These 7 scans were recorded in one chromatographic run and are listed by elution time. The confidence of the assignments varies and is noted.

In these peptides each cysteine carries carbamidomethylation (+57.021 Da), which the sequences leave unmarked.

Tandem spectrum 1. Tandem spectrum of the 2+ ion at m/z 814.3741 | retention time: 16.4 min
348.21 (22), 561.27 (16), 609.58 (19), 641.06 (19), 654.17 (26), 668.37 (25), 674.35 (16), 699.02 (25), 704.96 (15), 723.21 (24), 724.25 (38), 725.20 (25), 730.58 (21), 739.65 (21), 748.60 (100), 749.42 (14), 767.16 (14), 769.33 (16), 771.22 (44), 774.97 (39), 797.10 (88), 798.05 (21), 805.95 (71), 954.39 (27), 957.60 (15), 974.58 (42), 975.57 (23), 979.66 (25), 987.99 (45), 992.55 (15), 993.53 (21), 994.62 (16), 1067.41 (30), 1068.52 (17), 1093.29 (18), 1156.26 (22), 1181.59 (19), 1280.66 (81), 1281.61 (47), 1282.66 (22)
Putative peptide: ACGSYN(deam)GKDINVKSN (confidence 0.95)
Mods: deamidation on N6 | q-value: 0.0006 | Residues the ladder does not order: A1-C2, G3-N6, G7-D9
Explained peaks: 348.21 y3, 561.27 y5, 654.17 b6, 674.35 y6, 699.02 y13++, 704.96 b13++, 748.60 b14++, 954.39 b9, 957.60 y9-NH3, 974.58 y9, 975.57 y9 13C, 1067.41 b10, 1068.52 b10 13C, 1181.59 b11, 1280.66 b12, 1281.61 b12 13C

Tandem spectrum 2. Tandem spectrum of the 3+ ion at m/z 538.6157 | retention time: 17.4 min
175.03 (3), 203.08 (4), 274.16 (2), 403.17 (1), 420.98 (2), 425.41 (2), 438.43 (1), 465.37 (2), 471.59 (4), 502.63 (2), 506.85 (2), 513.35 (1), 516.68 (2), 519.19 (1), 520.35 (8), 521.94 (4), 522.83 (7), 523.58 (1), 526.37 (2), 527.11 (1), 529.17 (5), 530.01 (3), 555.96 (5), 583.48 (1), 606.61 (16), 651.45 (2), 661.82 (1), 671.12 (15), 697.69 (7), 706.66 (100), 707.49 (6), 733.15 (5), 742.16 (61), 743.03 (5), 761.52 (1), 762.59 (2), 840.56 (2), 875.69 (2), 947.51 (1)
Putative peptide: MAAETAAKGSIEHGLK (confidence 0.99)
Mods: none | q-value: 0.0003 | Peptide ends: one end was not made by the enzyme | Residues the ladder does not order: A7-K8, G9-I11, E12-K16
Explained peaks: 175.03 a2, 203.08 b2, 471.59 y14+++, 516.68 b11++, 520.35 y10++, 555.96 y11++, 606.61 y12++, 671.12 y13++, 706.66 y14++, 733.15 y15-H2O++, 742.16 y15++, 840.56 y8

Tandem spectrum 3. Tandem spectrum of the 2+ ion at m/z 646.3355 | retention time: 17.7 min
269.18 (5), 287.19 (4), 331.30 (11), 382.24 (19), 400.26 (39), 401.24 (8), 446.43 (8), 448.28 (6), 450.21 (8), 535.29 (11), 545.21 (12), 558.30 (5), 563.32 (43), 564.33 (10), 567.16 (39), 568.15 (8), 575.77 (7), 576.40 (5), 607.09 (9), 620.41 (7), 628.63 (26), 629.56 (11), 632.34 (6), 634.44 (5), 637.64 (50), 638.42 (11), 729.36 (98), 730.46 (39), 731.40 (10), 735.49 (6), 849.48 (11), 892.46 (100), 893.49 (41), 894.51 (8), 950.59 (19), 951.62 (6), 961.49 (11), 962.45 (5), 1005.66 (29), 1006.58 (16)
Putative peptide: GTKIYPGEN(deam)VGR (confidence 0.98)
Mods: deamidation on N9 | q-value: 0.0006 | Residues the ladder does not order: G1-T2, G7-E8, V10-R12
Explained peaks: 269.18 b3-H2O, 287.19 b3, 331.30 y3, 382.24 b4-H2O, 400.26 b4, 401.24 b4 13C, 446.43 y4, 535.29 a5, 545.21 b5-H2O, 563.32 b5, 564.33 b5 13C, 567.16 y10++, 632.34 y6, 637.64 precursor-H2O++, 729.36 y7, 730.46 y7 13C, 892.46 y8, 893.49 y8 13C, 961.49 b9, 962.45 b9 13C, 1005.66 y9, 1006.58 y9 13C

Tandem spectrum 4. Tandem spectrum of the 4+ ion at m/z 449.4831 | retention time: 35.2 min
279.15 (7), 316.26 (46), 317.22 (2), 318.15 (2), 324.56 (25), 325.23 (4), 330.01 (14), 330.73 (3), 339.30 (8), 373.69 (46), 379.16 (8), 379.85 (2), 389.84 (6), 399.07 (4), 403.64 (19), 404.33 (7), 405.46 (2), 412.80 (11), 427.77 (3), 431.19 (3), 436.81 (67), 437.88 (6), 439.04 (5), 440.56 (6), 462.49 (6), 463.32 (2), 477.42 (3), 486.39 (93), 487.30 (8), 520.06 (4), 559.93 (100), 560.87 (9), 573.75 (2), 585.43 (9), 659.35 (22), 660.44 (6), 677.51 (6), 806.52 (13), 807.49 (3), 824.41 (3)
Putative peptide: ETHLPVFVDVTHSTGR (confidence 0.90)
Mods: none | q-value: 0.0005 | Peptide ends: one end was not made by the enzyme | Residues the ladder does not order: E1-V6, D9-V10, T11-R16
Explained peaks: 324.56 y9+++, 330.01 y6++, 373.69 y10+++, 412.80 b7++, 436.81 y8++, 462.49 b8++, 486.39 y9++, 559.93 y10++, 659.35 b6-H2O, 660.44 b6-H2O 13C, 677.51 b6, 806.52 b7-H2O, 807.49 b7-H2O 13C, 824.41 b7

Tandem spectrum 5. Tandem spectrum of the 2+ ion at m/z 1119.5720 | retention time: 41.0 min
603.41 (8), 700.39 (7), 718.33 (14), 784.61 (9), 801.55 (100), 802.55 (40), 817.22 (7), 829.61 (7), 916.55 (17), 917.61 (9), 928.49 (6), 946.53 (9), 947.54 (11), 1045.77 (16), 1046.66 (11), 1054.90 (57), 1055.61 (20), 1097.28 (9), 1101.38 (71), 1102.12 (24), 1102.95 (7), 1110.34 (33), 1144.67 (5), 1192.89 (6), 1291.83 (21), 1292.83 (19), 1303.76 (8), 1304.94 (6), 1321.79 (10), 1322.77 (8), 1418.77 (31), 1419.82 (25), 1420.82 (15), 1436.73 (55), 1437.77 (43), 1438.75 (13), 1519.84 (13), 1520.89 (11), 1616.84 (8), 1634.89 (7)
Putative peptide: EGFIRDVEFVEDSKQGIIR with an M+1 precursor (confidence 0.99)
Mods: none | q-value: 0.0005 | Residues the ladder does not order: G2-R5, V10-E11, S13-R19
Explained peaks: 603.41 b5, 700.39 b6-H2O, 718.33 b6, 784.61 y7-NH3, 801.55 y7, 802.55 y7 13C, 916.55 y8, 917.61 y8 13C, 928.49 b8-H2O, 946.53 b8, 1045.77 y18-H2O++ or y9, 1054.90 y18++, 1110.34 precursor-H2O++, 1144.67 y10, 1291.83 y11, 1292.83 y11 13C, 1303.76 b11-H2O, 1304.94 b11-H2O 13C, 1321.79 b11, 1322.77 b11 13C, 1418.77 b12-H2O, 1419.82 b12-H2O 13C, 1420.82 y12, 1436.73 b12, 1437.77 b12 13C, 1519.84 y13, 1520.89 y13 13C, 1616.84 y14-H2O

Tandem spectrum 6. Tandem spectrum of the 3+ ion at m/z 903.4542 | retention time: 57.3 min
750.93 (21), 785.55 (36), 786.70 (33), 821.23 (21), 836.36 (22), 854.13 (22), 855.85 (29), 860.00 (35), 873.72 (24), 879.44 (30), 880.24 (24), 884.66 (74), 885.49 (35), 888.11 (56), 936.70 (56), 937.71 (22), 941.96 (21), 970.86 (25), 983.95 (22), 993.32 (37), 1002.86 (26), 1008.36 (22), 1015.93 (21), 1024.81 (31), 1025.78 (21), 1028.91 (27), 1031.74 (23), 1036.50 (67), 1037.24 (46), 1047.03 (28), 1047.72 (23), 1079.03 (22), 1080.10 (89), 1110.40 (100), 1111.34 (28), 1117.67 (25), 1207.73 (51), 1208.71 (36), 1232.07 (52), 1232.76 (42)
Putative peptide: LMDEFSLNSVAGEGTEIQAIKWLR with an M+1 precursor (confidence 0.70); else LMDEFSLN(deam)SVAGEGTEIQAIKWLR (confidence 0.15)
Explained peaks under the best match: 750.93 y13++, 836.36 y15++ or b7, 936.70 y17++, 993.32 y18++, 1036.50 y19++, 1110.40 y20++, 1117.67 b21++, 1207.73 b11, 1208.71 b11 13C, 1232.07 y22++

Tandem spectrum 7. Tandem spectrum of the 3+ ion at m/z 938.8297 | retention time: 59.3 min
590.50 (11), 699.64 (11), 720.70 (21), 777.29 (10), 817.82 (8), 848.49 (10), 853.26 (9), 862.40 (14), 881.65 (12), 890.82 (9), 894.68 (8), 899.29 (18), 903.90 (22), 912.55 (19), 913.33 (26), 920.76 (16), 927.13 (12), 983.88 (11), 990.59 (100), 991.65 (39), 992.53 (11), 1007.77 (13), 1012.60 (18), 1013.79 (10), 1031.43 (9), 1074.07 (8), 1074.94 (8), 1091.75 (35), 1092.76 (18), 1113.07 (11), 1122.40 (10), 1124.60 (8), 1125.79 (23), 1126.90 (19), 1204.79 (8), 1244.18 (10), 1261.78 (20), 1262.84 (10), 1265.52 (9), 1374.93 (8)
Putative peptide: TAIGDIEKAILKADLGLTPTSDGNMIR with an M+1 precursor (confidence 0.80); else TAIGDIEKAILKADLGLTPTSDGN(deam)MIR (confidence 0.10)
Explained peaks under the best match: 590.50 y5, 720.70 b14++, 777.29 b15++, 853.26 b17-H2O++, 862.40 b17++, 912.55 b18++, 990.59 y9, 991.65 y9 13C, 1012.60 b10, 1013.79 b10 13C, 1091.75 y10, 1092.76 y10 13C, 1113.07 b22++, 1122.40 y21++, 1125.79 b11, 1126.90 b11 13C, 1204.79 y11, 1261.78 y12, 1262.84 y12 13C, 1374.93 y13

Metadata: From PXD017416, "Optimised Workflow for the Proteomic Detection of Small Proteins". organism=Bacillus subtilis subsp. subtilis str. 168. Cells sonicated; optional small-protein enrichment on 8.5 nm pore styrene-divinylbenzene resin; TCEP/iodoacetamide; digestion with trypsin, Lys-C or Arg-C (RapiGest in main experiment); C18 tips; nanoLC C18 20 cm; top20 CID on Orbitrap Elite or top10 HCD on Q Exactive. Sample conditions: strain: 168 trp+; material: cells (intracellular proteins); extract: Arg-C digest; method: LTQ Orbitrap Elite, CID. Proteolysis was carried out with trypsin. The data were collected using CID fragmentation. Low-resolution MS/MS; allow 0.5 m/z on fragment masses.